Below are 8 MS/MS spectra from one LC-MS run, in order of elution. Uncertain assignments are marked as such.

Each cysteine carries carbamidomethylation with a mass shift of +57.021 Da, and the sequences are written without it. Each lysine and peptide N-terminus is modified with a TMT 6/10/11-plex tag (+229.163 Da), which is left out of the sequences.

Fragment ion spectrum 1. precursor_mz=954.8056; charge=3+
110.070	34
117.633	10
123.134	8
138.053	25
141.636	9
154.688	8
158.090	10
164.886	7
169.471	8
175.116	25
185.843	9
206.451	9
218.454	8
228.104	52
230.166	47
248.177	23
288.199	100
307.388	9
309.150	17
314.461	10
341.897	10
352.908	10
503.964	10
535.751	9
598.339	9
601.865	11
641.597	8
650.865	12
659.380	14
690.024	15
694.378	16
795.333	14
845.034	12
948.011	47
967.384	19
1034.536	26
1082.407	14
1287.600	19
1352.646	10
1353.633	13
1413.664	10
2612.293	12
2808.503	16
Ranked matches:
1. KCSVIRDSLYVDGDCTMDIR as its M+1 isotope [very likely]
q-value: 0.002 | Order not fixed by the main ion series: K1-R6, S8-V11, G13-D14, C15-D18
Peaks accounted for:
* 158.090 = y1-NH3
* 175.116 = y1
* 230.166 = intact tag
* 288.199 = y2
* 309.150 = y5-H2O^2
* 601.865 = b6^2
* 650.865 = b7-NH3^2
* 659.380 = b7^2
* 694.378 = b8-NH3^2
* 795.333 = y6
* 948.011 = b12^2
* 967.384 = y8
* 1082.407 = y9
* 1287.600 = b18^2

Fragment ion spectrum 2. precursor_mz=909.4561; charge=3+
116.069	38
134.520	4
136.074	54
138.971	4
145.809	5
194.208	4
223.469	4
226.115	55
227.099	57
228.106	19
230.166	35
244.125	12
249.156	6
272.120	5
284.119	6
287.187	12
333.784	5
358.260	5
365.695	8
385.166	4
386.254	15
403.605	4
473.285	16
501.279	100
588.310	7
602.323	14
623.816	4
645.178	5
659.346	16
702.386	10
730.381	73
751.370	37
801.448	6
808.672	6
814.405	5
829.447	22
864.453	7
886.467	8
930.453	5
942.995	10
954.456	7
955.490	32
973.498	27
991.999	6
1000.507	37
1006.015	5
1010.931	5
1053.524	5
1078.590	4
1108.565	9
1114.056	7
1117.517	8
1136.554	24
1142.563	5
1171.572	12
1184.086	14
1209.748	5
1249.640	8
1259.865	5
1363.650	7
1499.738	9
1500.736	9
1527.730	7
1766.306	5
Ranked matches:
1. GVN(+0.98)TGAVGSYIYDKDPEGTVQP [near certain]
Mass error: -14.2 ppm | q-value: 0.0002 | Order not fixed by the main ion series: Y12-D13, P16-V20
Peaks accounted for:
* 116.069 = y1
* 136.074 = immonium Y
* 226.115 = y2-H2O
* 227.099 = y2-NH3
* 230.166 = intact tag
* 244.125 = y2
* 284.119 = int PEG
* 287.187 = b1
* 358.260 = a2
* 385.166 = int PEGT
* 386.254 = b2
* 473.285 = a3
* 501.279 = b3
* 588.310 = int DKD
* 602.323 = b4
* 659.346 = b5
* 702.386 = a6
* 730.381 = b6
* 751.370 = int YDKD
* 801.448 = a7
* 829.447 = b7
* 886.467 = b8
* 942.995 = b14^2
* 955.490 = b9-H2O
* 973.498 = b9
* 991.999 = b15-NH3^2
* 1000.507 = b15^2
* 1108.565 = a10
* 1136.554 = b10
* 1249.640 = b11
* 1499.738 = a13
* 1500.736 = a13 13C
* 1527.730 = b13

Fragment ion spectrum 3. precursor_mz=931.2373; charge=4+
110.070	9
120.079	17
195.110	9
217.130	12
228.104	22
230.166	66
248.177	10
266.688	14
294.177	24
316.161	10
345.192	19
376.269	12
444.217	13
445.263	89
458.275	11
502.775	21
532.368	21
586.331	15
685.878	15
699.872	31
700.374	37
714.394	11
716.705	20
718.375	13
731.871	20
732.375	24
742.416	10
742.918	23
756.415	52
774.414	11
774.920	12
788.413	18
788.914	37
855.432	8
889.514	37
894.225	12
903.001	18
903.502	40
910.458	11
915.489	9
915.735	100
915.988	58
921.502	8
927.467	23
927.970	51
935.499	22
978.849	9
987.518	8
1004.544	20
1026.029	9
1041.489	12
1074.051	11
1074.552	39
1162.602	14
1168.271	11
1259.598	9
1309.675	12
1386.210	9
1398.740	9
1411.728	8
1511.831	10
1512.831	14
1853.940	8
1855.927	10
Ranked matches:
1. DLQGM(+15.99)EGEKLPPVPFAQTFGTN(+0.98)LEDRK [very likely]
Mass error: -11.8 ppm | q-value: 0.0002 | Order not fixed by the main ion series: G4-K9, P11-V13, P14-T18, G20-T21, L23-D25
Peaks accounted for:
* 120.079 = immonium F
* 230.166 = intact tag
* 266.688 = y2^2
* 294.177 = int PPV
* 316.161 = int PFA
* 345.192 = b1
* 376.269 = y1
* 444.217 = int PFAQ
* 445.263 = y5^2
* 458.275 = b2
* 502.775 = y6^2
* 532.368 = y2
* 586.331 = b3
* 731.871 = b9^2
* 732.375 = b9^2 13C
* 788.413 = b10^2
* 855.432 = b6-CH4SO
* 889.514 = y5
* 927.467 = y14^2
* 987.518 = y6-NH3
* 1004.544 = y6
* 1041.489 = b8-CH4SO
* 1074.051 = y17^2
* 1162.602 = y8
* 1309.675 = y9
* 1398.740 = b9-CH4SO
* 1511.831 = b10-CH4SO
* 1512.831 = b10-CH4SO 13C
* 1853.940 = y14

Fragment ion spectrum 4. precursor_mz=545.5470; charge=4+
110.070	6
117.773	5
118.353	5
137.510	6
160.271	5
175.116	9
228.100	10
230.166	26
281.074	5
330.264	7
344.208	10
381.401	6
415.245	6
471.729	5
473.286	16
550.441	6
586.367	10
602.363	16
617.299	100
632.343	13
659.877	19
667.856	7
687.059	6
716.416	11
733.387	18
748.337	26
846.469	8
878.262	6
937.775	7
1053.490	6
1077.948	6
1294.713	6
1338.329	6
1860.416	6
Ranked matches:
1. NASDMIDKLTLT(-18.01)FNR [likely]
Peaks accounted for:
* 175.116 = y1
* 230.166 = intact tag
* 344.208 = b1
* 415.245 = b2
* 473.286 = int DK
* 586.367 = int IDK
* 602.363 = y8^2
* 617.299 = b4
* 632.343 = y5
* 659.877 = y9^2
* 716.416 = y10^2
* 733.387 = y6
* 748.337 = b5
* 846.469 = y7

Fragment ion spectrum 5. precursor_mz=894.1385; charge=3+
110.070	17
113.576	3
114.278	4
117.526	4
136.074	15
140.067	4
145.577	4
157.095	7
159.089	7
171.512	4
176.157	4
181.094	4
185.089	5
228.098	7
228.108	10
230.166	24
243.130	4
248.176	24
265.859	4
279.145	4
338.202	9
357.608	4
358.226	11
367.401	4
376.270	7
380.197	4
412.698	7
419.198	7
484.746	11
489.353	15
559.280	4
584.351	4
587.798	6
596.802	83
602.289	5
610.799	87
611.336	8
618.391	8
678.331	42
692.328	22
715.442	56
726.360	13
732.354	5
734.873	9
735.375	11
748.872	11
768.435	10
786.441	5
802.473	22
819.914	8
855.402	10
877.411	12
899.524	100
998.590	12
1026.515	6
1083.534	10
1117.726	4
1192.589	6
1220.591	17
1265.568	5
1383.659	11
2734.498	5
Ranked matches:
1. QIIEDQ(-17.03)SGHYIWVPSPEKL [toss-up]
2. Q(-17.03)IIEDQSGHYIWVPSPEKL [long shot]
The fragments leave the site open.
Peaks accounted for, taking the likeliest candidate:
* 110.070 = immonium H
* 136.074 = immonium Y
* 157.095 = int PS-CO
* 159.089 = immonium W
* 185.089 = int PS
* 230.166 = intact tag
* 243.130 = int IE
* 358.226 = b1
* 489.353 = y2
* 584.351 = int PEK
* 602.289 = b9-NH3^2
* 610.799 = b9^2
* 618.391 = y3
* 692.328 = b10^2
* 715.442 = y4
* 748.872 = b11^2
* 768.435 = int PSPEK
* 802.473 = y5
* 899.524 = y6
* 998.590 = y7
* 1026.515 = b7
* 1083.534 = b8
* 1192.589 = a9
* 1220.591 = b9
* 1383.659 = b10

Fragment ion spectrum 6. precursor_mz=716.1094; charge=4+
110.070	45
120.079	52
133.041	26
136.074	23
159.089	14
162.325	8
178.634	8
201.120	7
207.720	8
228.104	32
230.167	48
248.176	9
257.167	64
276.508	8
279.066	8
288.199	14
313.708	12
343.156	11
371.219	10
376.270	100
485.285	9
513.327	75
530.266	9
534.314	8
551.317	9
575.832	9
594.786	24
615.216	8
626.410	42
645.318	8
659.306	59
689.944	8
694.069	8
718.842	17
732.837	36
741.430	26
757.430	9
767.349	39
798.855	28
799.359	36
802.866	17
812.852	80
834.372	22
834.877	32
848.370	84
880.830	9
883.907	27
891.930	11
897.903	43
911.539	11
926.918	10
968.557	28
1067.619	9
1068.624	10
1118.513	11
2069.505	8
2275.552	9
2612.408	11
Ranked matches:
1. DGDGRIS(-18.01)FEEFCAVVGGLDIHK [toss-up]
2. D(-18.01)GDGRISFEEFCAVVGGLDIHK [long shot]
3. DGD(-18.01)GRISFEEFCAVVGGLDIHK [long shot]
The fragments leave the site open.
Peaks accounted for, taking the likeliest candidate:
* 110.070 = immonium H
* 120.079 = immonium F
* 133.041 = immonium C(cam)
* 230.167 = intact tag
* 257.167 = y2^2
* 313.708 = y3^2
* 343.156 = int GGLD
* 371.219 = y4^2
* 376.270 = y1
* 513.327 = y2
* 530.266 = b8^2
* 534.314 = y8^2
* 594.786 = b9^2
* 626.410 = y3
* 659.306 = b10^2
* 732.837 = b11^2
* 741.430 = y4
* 812.852 = b12^2
* 848.370 = b13^2
* 897.903 = b14^2
* 911.539 = y6
* 968.557 = y7
* 1067.619 = y8
* 1068.624 = y8 13C
* 1118.513 = b19^2

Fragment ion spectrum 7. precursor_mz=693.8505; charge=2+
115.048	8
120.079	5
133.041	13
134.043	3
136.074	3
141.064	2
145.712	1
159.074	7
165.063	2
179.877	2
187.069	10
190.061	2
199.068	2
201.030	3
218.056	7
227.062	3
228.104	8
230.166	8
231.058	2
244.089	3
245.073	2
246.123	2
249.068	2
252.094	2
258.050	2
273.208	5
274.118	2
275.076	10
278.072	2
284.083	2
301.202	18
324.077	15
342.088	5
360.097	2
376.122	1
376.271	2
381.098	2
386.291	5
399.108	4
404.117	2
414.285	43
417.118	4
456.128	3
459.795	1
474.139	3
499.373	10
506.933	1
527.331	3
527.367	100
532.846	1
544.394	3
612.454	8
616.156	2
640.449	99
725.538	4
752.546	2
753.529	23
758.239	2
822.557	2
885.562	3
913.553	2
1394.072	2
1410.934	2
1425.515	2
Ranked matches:
1. ALLLLCGGE(-18.01)DD [likely]
2. ALLLLCGGED(-18.01)D [long shot]
The fragments leave the site open.
Peaks accounted for, taking the likeliest candidate:
* 115.048 = int GG
* 133.041 = immonium C(cam)
* 134.043 = y1
* 190.061 = int CG-CO
* 199.068 = int E(-18.01)D-CO
* 218.056 = int CG
* 227.062 = int E(-18.01)D
* 230.166 = intact tag
* 231.058 = y2-H2O
* 246.123 = int LC-CO
* 249.068 = y2
* 273.208 = a1
* 274.118 = int LC
* 275.076 = int CGG
* 284.083 = int GE(-18.01)D
* 301.202 = b1
* 342.088 = y3-H2O
* 360.097 = y3
* 386.291 = a2
* 399.108 = y4-H2O
* 414.285 = b2
* 417.118 = y4
* 456.128 = y5-H2O
* 474.139 = y5
* 499.373 = a3
* 527.367 = b3
* 612.454 = a4
* 616.156 = y6-H2O
* 640.449 = b4
* 725.538 = a5
* 753.529 = b5
* 885.562 = a6
* 913.553 = b6

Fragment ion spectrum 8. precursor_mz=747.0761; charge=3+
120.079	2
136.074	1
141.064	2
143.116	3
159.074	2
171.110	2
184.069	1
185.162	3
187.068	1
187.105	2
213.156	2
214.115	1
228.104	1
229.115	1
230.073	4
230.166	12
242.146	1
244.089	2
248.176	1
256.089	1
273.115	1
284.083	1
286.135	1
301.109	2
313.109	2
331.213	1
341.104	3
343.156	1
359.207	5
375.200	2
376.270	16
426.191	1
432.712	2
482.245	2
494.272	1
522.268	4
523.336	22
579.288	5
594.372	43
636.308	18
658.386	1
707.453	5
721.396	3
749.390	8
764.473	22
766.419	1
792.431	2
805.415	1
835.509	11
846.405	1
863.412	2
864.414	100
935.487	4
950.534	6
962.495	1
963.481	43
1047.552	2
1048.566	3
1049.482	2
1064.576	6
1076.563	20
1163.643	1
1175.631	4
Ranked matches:
1. EYGGLDVLVNN(+0.98)AGIAFK [very likely]
Mass error: -10.6 ppm | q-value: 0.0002 | Order not fixed by the main ion series: none
Peaks accounted for:
* 120.079 = immonium F
* 136.074 = immonium Y
* 143.116 = int GL-CO
* 159.074 = int N(+0.98)A-CO
* 171.110 = int GL
* 185.162 = int VL-CO
* 187.068 = int N(+0.98)A
* 213.156 = int VL
* 214.115 = int VN
* 229.115 = int LD
* 230.073 = int NN(+0.98)
* 230.166 = intact tag
* 242.146 = int AGI
* 244.089 = int N(+0.98)AG
* 286.135 = int GLD
* 301.109 = int NN(+0.98)A
* 331.213 = a1
* 343.156 = int GGLD
* 359.207 = b1
* 376.270 = y1
* 494.272 = a2
* 522.268 = b2
* 523.336 = y2
* 579.288 = b3
* 594.372 = y3
* 636.308 = b4
* 707.453 = y4
* 721.396 = a5
* 749.390 = b5
* 764.473 = y5
* 835.509 = y6
* 846.405 = b6-H2O
* 864.414 = b6
* 935.487 = a7
* 950.534 = y7
* 963.481 = b7
* 1047.552 = y8-NH3
* 1048.566 = a8
* 1064.576 = y8
* 1076.563 = b8
* 1163.643 = y9
* 1175.631 = b9

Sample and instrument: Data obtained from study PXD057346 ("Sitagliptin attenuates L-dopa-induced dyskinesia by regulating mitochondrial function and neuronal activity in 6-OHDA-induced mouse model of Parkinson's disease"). organism=Mus musculus. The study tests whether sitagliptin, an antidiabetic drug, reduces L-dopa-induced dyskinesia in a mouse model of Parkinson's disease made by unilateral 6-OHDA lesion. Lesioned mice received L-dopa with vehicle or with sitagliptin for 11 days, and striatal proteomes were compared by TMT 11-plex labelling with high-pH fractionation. Sample conditions: run type: fraction series; material: striatum; mixed conditions: vehicle + L-dopa and sitagliptin + L-dopa; fraction: fraction 03. Protease used: trypsin. MS instrument: Orbitrap Exploris 240 | fragmentation: HCD.